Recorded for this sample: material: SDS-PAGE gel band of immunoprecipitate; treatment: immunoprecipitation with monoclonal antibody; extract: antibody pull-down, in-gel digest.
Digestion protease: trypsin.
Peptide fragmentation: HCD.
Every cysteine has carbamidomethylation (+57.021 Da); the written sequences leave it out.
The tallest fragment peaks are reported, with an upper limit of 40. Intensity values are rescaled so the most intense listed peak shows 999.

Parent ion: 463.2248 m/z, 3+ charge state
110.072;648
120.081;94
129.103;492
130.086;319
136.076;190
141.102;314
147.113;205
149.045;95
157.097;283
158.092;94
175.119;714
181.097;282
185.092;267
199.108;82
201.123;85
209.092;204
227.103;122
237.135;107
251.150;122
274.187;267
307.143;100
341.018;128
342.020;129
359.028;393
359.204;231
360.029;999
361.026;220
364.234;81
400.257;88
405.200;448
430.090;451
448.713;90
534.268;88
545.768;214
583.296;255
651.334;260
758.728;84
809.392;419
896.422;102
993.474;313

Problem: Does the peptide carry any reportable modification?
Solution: Negative.

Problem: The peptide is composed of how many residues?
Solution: 13 amino acid residues.

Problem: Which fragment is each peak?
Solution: y1 at 175.12, y3 at 359.20, y5 at 583.30, y7 at 809.39, y7++ at 405.20, y8 at 896.42, y8++ at 448.71, y9 at 993.47, y10++ at 545.77, b2 at 227.10, y1-NH3 at 158.09, b2-H2O at 209.09, a2 at 199.11, imm(H) at 110.07

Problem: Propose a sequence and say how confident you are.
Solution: EPAPPSPESHSPR
ID confidence: very strong, 99%

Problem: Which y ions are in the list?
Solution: y1, y3, y5, y7, y8, y9 and y10.

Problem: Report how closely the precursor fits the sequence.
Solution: The calculated value is m/z 463.2249, and the resulting error is -0.2 ppm.

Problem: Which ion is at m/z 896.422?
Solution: The peak at m/z 896.422 is y8: the last 8 residues (SPESHSPR), charge 1+.